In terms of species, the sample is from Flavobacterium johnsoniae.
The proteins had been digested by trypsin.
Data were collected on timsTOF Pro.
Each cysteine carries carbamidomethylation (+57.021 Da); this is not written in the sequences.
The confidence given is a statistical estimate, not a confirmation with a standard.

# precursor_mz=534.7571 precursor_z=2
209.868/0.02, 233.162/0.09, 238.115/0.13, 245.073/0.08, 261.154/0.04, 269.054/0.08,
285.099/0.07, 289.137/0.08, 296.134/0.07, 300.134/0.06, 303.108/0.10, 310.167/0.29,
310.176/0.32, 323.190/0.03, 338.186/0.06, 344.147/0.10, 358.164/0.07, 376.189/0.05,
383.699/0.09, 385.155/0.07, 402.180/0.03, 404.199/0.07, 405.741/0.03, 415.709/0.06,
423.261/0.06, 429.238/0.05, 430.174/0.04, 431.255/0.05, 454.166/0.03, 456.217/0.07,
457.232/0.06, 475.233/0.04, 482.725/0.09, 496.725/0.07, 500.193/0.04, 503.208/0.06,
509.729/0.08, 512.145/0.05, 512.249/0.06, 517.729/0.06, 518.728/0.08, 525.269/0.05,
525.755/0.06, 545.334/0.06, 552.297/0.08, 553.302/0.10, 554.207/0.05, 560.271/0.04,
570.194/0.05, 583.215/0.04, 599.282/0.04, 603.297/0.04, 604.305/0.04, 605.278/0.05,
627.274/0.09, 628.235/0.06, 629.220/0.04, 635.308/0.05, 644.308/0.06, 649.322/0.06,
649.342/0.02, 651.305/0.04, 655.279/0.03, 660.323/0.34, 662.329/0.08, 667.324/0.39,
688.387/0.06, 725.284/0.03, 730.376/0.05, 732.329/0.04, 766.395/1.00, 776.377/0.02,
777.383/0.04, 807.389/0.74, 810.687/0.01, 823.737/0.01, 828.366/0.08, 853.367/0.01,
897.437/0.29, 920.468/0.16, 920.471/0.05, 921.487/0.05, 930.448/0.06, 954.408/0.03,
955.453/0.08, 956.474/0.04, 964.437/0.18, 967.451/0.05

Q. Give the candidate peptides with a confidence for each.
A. NGMVDEIYK
Confidence: firm, 99%

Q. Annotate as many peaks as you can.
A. 766.395 is y6, 667.324 is y5, 310.176 is y2, 897.437 is y7, 303.108 is b3, 383.699 is y6 2+, 552.297 is y4, 285.099 is b3-H2O, 385.155 is b4-NH3, 628.235 is b6-H2O, 423.261 is y3, 649.322 is y5-H2O, 525.755 is p-H2O 2+, 629.220 is b6-NH3, 402.180 is b4
Another precursor seems to contribute: FLFGQHYR (2+), giving 603.297 is y4, 660.323 is y5, 807.389 is y6, 920.471 is y7